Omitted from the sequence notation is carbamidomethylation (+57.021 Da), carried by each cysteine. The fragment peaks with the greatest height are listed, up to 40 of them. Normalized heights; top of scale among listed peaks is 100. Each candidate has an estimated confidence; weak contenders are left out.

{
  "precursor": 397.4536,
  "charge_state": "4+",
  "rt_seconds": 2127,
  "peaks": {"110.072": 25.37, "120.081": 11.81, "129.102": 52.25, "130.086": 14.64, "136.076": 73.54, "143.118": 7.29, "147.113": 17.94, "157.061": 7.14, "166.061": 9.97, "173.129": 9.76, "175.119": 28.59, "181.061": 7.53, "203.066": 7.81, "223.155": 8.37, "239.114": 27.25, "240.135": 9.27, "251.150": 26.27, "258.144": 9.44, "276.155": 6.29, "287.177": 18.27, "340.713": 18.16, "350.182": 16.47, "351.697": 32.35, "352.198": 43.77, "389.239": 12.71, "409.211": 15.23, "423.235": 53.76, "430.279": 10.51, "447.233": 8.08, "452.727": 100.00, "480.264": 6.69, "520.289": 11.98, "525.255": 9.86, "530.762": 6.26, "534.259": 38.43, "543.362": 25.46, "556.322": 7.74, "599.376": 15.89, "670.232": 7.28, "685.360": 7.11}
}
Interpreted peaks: y1 +R at 175.12 | y4++ +LRQ(deam) at 287.18 | y5++ +E at 351.70 | y6++ +D at 409.21 | y7++ +S at 452.73 | y8++ +Y at 534.26 | b2 +TH at 239.11 | b3 +L at 352.20 | b4 +A at 423.24 | b5 +P at 520.29 | y4-NH3 at 556.32 | y5-NH3 at 685.36 | y8-H2O++ at 525.26 | SD internal at 203.07 | HL-CO internal at 223.16 | HL internal at 251.15 | imm H at 110.07 | imm Y at 136.08
Rank 1: THLAPYSDELRQ(deam)R [confident]
Formula: C68H107N21O23; Bond coverage: 9 of 12; Protein: Apolipoprotein A-I (APOA1, P02647); Protein's organism: Homo sapiens; Precursor neutral mass: 1585.785 Da

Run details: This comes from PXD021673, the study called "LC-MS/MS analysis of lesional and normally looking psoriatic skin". The sample was taken from Homo sapiens. Punch biopsies homogenised in liquid nitrogen, SDC lysis with TCEP/chloroacetamide, trypsin digestion, SDB-RPS StageTip cleanup; nano-LC on C18 column (55 min gradient), Q Exactive Plus DDA with HCD, label-free MaxQuant quantification. Conditions of this sample: material: healthy skin; clinical group: healthy volunteer. Protease: trypsin. Dissociation method: HCD.